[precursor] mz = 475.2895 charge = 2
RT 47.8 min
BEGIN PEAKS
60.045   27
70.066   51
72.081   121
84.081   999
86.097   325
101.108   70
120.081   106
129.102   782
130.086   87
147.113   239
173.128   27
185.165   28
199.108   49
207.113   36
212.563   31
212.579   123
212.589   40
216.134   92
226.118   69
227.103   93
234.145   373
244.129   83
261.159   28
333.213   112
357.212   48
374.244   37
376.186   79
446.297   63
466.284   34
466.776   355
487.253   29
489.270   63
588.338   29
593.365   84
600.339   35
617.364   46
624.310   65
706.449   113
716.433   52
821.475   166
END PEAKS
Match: KDLFLVSK
How sure: confident
Modifications: none | Formula: C45H76N10O12 | Intensity explained: 91% | Bond coverage: 7 of 7 | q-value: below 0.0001 | Protein: Oxidoreductase (CNAG_03983, J9VH48) | Residues: 69-76 | Precursor neutral mass: 948.564 Da | Stretches of unproven order: none
Explained peaks: 60.045 (imm(S)) | 72.081 (imm(V)) | 84.081 (imm(K-NH3)) | 86.097 (imm(L/I)) | 101.108 (a1) | 120.081 (imm(F)) | 129.102 (y1-H2O) | 130.086 (y1-NH3) | 147.113 (y1) | 216.134 (a2) | 226.118 (b2-H2O) | 227.103 (b2-NH3) | 234.145 (y2) | 244.129 (b2) | 261.159 (LF internal) | 333.213 (y3) | 357.212 (b3) | 374.244 (LFL internal) | 376.186 (DLF internal) | 446.297 (y4) | 466.284 (parent-H2O^2) | 466.776 (parent-NH3^2) | 487.253 (b4-NH3) | 489.270 (DLFL internal) | 593.365 (y5) | 600.339 (b5-NH3) | 617.364 (b5) | 706.449 (y6) | 716.433 (b6) | 821.475 (y7)

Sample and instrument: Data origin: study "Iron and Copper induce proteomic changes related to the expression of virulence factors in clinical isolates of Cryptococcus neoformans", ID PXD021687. Organism(s): Cryptococcus neoformans VNI. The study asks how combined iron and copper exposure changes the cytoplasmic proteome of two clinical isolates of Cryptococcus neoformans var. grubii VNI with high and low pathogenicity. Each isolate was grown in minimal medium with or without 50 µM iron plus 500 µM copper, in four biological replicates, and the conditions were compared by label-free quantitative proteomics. Cells were broken by bead beating in lysis buffer and the cytoplasmic extract was cleaned on a concentrator gel. Proteins were reduced, alkylated and digested in-gel with trypsin. Label-free nanoLC-MS/MS was run on an EASY-nLC1000 with a Q Exactive HF. The sample: strain: clinical isolate 2807 (VNI); material: cytoplasmic protein extract of yeast cells; medium: minimal medium. Digestion of the proteins employed trypsin. Instrument used: Q Exactive HF.